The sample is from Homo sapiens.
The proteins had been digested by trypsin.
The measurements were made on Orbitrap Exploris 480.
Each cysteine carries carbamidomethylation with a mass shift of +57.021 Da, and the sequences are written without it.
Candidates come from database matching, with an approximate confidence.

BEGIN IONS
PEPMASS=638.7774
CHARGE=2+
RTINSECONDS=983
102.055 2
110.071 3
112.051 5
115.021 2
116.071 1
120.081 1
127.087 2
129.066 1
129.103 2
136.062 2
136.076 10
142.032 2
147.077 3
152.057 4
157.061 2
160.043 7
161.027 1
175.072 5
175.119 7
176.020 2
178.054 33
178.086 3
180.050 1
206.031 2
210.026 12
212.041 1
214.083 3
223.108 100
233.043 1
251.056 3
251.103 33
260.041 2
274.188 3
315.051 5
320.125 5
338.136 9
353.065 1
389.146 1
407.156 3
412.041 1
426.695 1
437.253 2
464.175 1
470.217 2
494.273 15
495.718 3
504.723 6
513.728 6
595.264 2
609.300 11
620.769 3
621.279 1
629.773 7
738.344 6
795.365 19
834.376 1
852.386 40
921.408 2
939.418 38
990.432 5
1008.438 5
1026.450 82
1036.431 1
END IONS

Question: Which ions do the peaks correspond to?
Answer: 175.119 (y1 +R), 274.188 (y2 +V), 437.253 (y3 +Y), 494.273 (y4 +G), 609.300 (y5 +D), 738.344 (y6 +E), 795.365 (y7 +G), 852.386 (y8 +G), 426.695 (y8++), 939.418 (y9 +S), 470.217 (y9++), 1026.450 (y10 +S), 513.728 (y10++), 595.264 (y11++ +Y), 251.103 (b2 +SY), 338.136 (b3 +S), 834.376 (y8-H2O), 921.408 (y9-H2O), 1008.438 (y10-H2O), 504.723 (y10-H2O++), 320.125 (b3-H2O), 407.156 (b4-H2O), 464.175 (b5-H2O), 223.108 (a2), 629.773 (prec-H2O++), 147.077 (int SS-CO), 157.061 (int SS-H2O), 175.072 (int SS), 102.055 (imm. E), 136.076 (imm. Y)

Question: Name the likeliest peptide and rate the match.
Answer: SYSSGGEDGYVR [99%]

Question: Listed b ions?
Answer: b2 and b3.

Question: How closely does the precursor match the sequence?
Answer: The deviation from the calculated m/z of 638.7757 is +2.7 ppm.